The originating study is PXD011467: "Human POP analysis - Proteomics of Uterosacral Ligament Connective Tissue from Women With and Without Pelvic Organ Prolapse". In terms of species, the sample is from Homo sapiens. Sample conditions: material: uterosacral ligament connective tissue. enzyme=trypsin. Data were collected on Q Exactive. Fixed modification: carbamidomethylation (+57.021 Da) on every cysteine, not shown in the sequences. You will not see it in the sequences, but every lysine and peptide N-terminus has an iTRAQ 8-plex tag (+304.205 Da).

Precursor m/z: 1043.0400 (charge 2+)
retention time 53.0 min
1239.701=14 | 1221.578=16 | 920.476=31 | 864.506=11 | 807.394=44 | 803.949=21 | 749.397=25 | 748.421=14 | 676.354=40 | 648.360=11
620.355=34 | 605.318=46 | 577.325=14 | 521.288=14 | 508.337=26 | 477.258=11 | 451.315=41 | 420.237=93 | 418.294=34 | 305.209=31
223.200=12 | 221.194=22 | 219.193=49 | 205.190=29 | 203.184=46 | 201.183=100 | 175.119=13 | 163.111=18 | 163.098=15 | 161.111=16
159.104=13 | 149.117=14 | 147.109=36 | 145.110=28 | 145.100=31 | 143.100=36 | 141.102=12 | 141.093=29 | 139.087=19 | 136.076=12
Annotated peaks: y1 (451.32); y2 (508.34); y5 (864.51); b1 (420.24); b2 (477.26); b3 (605.32); b4 (676.35); b5 (807.39); b6 (920.48); b8 (1221.58); y3-NH3 (620.36); a3 (577.33); a4 (648.36); whole tag (305.21)
Top hit: DGQAMLWDLNEGK
Conf.: 0.99
Modified residues: only the fixed ones
Calculated mass: 2084.0822 Da
Share of listed intensity explained: 40%
Species: Homo sapiens
Observed mass: 2084.065 Da